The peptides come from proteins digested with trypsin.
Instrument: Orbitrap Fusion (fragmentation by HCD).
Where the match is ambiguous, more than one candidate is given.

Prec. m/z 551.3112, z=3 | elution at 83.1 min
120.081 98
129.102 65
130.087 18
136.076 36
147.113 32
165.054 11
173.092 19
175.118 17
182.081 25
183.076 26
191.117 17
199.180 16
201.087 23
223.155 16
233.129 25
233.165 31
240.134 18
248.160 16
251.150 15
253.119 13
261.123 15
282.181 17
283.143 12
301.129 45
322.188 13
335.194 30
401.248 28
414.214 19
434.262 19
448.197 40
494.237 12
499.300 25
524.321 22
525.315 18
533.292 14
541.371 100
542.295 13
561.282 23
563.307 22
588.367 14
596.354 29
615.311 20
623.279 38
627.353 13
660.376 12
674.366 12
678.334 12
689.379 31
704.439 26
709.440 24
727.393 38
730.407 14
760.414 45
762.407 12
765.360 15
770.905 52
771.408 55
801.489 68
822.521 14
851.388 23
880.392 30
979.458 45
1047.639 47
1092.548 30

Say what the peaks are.
147.113 -> y1+ +K, 525.315 -> y4+ +HIQ, 596.354 -> y5+ +A, 709.440 -> y6+ +I, 822.521 -> y7+ +I, 1047.639 -> y9+ +PQ, 524.321 -> y9++, 588.367 -> y10++ +K, 201.087 -> b2+ +[Acetyl]-SA, 689.379 -> b12++, 129.102 -> y1-H2O+, 130.087 -> y1-NH3+, 183.076 -> b2-H2O+, 173.092 -> a2+, 322.188 -> int. IAH, 120.081 -> imm F

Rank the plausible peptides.
[Acetyl]-SAFEKPQIIAHIQK (prob. 99%)
Further peaks fit a co-eluting peptide: LFYHIVDSDEVSTK (3+, m/z 551.61): 248.160 -> y2+, 335.194 -> y3+, 434.262 -> y4+, 561.282 -> b4+, 563.307 -> y5+, 674.366 -> b5+, 678.334 -> y6+, 765.360 -> y7+, 880.392 -> y8+, 979.458 -> y9+, 1092.548 -> y10+